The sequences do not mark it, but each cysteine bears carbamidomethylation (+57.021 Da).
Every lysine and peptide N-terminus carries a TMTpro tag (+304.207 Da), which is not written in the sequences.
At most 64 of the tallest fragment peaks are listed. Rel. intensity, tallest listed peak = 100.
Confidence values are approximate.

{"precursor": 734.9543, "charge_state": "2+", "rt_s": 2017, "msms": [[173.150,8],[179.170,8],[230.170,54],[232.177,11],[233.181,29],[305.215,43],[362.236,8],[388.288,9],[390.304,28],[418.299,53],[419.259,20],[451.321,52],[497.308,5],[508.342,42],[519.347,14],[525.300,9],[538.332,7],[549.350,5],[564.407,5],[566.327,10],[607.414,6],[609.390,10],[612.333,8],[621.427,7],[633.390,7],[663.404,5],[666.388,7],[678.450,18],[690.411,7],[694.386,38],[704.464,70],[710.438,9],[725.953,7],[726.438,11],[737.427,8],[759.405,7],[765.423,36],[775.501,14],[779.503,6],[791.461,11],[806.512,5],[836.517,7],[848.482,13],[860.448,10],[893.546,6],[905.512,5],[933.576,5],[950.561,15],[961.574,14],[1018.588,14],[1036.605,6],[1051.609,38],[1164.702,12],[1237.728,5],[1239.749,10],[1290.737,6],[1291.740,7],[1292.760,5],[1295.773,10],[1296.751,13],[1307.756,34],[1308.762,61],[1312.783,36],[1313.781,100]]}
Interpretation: ITGGGTGLGK (99%)
Mods: only the fixed ones
Molecular formula: C52[13C]14H115N13[15N]4O19
Precursor error: +2.3 ppm
Share of listed intensity explained: 36%
Precursor neutral mass: 1467.894 Da
Order not fixed by the main ion series: none
Identified fragments: 451.321 y1+; 508.342 y2+; 621.427 y3+; 678.450 y4+; 779.503 y5+; 836.517 y6+; 893.546 y7+; 950.561 y8+; 1051.609 y9+; 418.299 b1+; 519.347 b2+; 633.390 b4+; 690.411 b5+; 791.461 b6+; 848.482 b7+; 961.574 b8+; 1018.588 b9+; 390.304 a1+; 933.576 a8+; 725.953 precursor-H2O++; 726.438 precursor-NH3++; 305.215 tag ion

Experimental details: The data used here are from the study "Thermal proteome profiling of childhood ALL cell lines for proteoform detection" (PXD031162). Taxon: Homo sapiens. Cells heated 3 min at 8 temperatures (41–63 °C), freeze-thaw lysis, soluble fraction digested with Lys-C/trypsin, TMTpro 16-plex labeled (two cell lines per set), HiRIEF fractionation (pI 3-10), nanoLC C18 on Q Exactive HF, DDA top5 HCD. The peptides come from proteins digested with trypsin. Instrument used: Q Exactive HF. Fragmentation used: HCD.